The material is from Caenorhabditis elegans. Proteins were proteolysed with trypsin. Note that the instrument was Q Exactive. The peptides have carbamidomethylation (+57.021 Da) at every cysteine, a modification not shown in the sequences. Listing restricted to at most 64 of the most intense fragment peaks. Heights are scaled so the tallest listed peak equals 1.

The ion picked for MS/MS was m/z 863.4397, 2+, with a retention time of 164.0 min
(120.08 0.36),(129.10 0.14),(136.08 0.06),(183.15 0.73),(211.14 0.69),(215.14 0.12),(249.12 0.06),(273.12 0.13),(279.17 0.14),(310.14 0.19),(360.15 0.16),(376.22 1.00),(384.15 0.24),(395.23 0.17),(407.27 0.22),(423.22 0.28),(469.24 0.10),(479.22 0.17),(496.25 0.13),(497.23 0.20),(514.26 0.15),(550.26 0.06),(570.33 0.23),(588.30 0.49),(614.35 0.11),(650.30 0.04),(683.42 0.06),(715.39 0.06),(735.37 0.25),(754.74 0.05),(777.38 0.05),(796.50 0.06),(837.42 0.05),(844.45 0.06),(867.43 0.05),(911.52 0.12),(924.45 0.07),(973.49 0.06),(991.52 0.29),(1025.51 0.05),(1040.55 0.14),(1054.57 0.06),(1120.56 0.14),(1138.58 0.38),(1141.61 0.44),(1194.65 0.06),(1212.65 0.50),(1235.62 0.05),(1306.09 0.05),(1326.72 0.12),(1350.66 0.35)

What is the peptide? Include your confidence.
  LTGKDVTFEFPDPIF, probability 99%

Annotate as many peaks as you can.
imm. F (120.08), int. PI-CO (183.15), int. PI (211.14), b2 (215.14), int. TF (249.12), y2 (279.17), int. PDP (310.14), int. FPD (360.15), y3 (376.22), b8-NH3²⁺ (423.22), b9²⁺ (496.25), y5 (588.30), b6 (614.35), b7 (715.39), y6 (735.37), b8-H2O (844.45), b9-H2O (973.49), b9 (991.52), b10-H2O (1120.56), b10 (1138.58), b11 (1235.62), b12 (1350.66)

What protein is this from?
Small ribosomal subunit protein eS7 (rps-7, Q23312), residues 180 to 194.